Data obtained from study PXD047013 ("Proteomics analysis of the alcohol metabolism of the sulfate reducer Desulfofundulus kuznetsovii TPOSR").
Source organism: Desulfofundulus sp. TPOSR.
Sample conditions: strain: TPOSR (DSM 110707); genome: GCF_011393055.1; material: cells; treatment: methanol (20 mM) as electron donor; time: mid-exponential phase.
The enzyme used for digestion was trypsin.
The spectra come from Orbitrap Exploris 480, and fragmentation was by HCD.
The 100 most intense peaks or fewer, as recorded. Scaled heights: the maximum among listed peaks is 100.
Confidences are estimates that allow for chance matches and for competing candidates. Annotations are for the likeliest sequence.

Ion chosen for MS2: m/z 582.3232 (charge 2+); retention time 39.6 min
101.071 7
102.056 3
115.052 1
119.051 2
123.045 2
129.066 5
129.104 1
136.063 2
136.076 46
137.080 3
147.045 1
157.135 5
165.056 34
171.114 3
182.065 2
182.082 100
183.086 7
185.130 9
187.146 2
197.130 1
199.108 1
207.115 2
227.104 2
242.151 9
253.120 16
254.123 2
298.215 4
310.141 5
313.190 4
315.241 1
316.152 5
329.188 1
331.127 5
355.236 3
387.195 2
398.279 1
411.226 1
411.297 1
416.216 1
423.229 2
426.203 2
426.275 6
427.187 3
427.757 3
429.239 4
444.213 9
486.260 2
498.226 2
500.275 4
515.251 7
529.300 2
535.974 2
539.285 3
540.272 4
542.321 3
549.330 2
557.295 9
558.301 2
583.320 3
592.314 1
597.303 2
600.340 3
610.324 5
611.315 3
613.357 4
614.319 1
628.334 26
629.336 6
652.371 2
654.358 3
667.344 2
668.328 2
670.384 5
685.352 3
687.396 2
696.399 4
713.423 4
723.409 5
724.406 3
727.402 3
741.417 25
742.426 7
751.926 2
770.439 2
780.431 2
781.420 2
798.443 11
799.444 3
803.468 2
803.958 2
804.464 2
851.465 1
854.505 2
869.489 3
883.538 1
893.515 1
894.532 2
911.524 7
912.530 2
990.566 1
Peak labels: [(182.082, "y1"), (253.120, "y2"), (310.141, "y3"), (423.229, "y4"), (185.130, "b2"), (298.215, "b3"), (426.275, "b4"), (628.334, "b6"), (741.417, "b7"), (854.505, "b8"), (911.524, "b9"), (610.324, "b6-18"), (611.315, "b6-17"), (723.409, "b7-18"), (893.515, "b9-18"), (157.135, "a2"), (398.279, "a4"), (600.340, "a6"), (713.423, "a7"), (129.066, "internal GA"), (171.114, "internal LG"), (242.151, "internal IQ"), (313.190, "internal AIQ"), (316.152, "internal SDL"), (331.127, "internal QSD"), (355.236, "internal LLGA"), (429.239, "internal SDLL"), (444.213, "internal IQSD"), (101.071, "imm. Q"), (136.076, "imm. Y"), (137.080, "imm. Y 13C"), (183.086, "y1 13C"), (254.123, "y2 13C"), (629.336, "b6 13C"), (724.406, "b7-18 13C"), (742.426, "b7 13C"), (912.530, "b9 13C")]
Putative IDs:
1. IAIQSDLLGAY (confidence 99%)
PTMs: none | Molecular formula: C53H86N12O17 | Backbone bonds with an ion: 8 of 10 | Stretches of unproven order: I1-A2, S5-D6